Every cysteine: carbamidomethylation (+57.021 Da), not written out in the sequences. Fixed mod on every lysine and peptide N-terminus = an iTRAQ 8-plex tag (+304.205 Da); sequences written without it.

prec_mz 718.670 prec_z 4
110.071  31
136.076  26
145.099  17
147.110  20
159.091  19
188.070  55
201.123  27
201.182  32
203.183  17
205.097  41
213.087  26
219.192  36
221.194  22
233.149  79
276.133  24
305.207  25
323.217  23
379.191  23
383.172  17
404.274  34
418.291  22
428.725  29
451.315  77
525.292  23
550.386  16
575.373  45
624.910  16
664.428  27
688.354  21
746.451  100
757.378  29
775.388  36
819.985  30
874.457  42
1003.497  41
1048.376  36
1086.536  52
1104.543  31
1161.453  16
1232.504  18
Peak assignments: 451.315 = y_1, 550.386 = y_2, 664.428 = y_3, 575.373 = b_5 2+, 624.910 = b_6 2+, 746.451 = b_8 2+, 819.985 = b_9 2+
Assignment: KVVVDVQDFINGGEVNVK
Assignment confidence: probable
Alternative assignments: none found
Mods: only the fixed ones
Calculated mass: 2870.6634 Da
Matched intensity: 24%
Bonds covered: 7 of 17
Organism: Penaeus vannamei
Cleavage: one end was not made by the enzyme
Stretches of unproven order: K1-D5, Q7-D8, I10-V15

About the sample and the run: In terms of species, the sample is from Penaeus vannamei. Sample conditions: material: hepatopancreas; treatment: white spot syndrome virus infection; time: 12 h post infection. The digestion used trypsin. The mass spectrometer used for acquisition was Q Exactive HF.